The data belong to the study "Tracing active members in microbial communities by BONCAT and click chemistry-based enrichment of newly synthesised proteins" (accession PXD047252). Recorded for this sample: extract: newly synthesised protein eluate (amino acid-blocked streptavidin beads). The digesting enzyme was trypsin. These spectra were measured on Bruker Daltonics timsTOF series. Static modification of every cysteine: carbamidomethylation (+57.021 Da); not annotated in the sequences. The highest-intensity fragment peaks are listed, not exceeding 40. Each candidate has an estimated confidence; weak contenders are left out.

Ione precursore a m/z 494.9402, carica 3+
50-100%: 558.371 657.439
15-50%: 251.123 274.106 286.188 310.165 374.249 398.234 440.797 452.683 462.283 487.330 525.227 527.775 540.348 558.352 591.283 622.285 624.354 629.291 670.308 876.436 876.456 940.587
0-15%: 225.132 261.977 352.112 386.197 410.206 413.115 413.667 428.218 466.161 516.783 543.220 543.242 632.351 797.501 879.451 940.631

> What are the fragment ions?
| m/z | ion |
|---|---|
| 657.44 | y6 |
| 558.37 | y5 |
| 487.33 | y4 |
| 622.29 | b6-H2O |
| 525.23 | b5-H2O |
| 940.59 | y8 |
| 462.28 | y8-NH3^2+ |
| 286.19 | y2-NH3 |
| 374.25 | y3 |
| 410.21 | b4-H2O |
| 428.22 | b4 |
| 543.24 | b5 |

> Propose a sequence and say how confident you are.
#1 QLGEDPWVAIAKR (prob. 0.99)

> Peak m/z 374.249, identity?
Peak at m/z 374.249, assigned y3: the last 3 residues (AKR), charge 1+.

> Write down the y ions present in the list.
y3, y4, y5, y6 and y8.